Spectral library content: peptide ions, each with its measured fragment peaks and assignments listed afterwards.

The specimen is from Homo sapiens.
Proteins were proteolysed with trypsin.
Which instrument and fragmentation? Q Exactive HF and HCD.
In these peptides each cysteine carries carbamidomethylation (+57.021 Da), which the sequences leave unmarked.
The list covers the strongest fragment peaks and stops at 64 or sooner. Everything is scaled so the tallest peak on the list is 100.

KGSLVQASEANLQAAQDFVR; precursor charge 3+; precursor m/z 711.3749
1. [147.112]=7
2. [155.081]=3
3. [158.093]=3 = y1-NH3
4. [173.128]=3 = int SL-CO
5. [175.119]=24 = y1
6. [186.088]=7 = int AN
7. [199.071]=6 = int SE-H2O
8. [200.103]=6 = int QA
9. [200.139]=7 = int VQ-CO
10. [201.123]=3 = int SL
11. [210.025]=7
12. [217.082]=6 = int SE
13. [228.134]=7 = int VQ
14. [242.150]=7 = int LQ
15. [249.124]=19
16. [272.123]=5
17. [272.171]=9
18. [274.188]=3 = y2
19. [277.118]=9
20. [377.218]=3 = b8-H2O++
21. [386.241]=3 = b4
22. [421.257]=17 = y3
23. [435.235]=15
24. [441.739]=3 = b9-H2O++
25. [457.313]=5 = a5
26. [458.736]=6 = y8-H2O++
27. [485.312]=13 = b5
28. [520.242]=6
29. [536.285]=12 = y4
30. [543.282]=6 = b11++
31. [599.826]=12 = b12++
32. [610.282]=6
33. [613.367]=11 = b6
34. [647.315]=60 = y5-NH3
35. [648.310]=15
36. [655.339]=6 = b13-NH3++
37. [664.343]=25 = y5
38. [684.406]=17 = b7
39. [697.016]=3
40. [697.344]=7
41. [699.367]=3 = b14++
42. [735.380]=57 = y6
43. [750.363]=3
44. [762.343]=10
45. [771.434]=6 = b8
46. [806.417]=100 = y7
47. [875.426]=20
48. [879.904]=3
49. [883.457]=4 = b9-NH3
50. [900.480]=25 = b9
51. [916.465]=3 = y8-H2O
52. [917.454]=23 = y8-NH3
53. [934.475]=49 = y8
54. [971.513]=22 = b10
55. [974.496]=3
56. [1031.509]=7
57. [1047.570]=11 = y9
58. [1048.553]=6
59. [1068.534]=10 = b11-NH3
60. [1085.558]=45 = b11
61. [1087.547]=6
62. [1146.544]=16
63. [1161.606]=7 = y10
64. [1198.630]=9
Est. probability: 0.99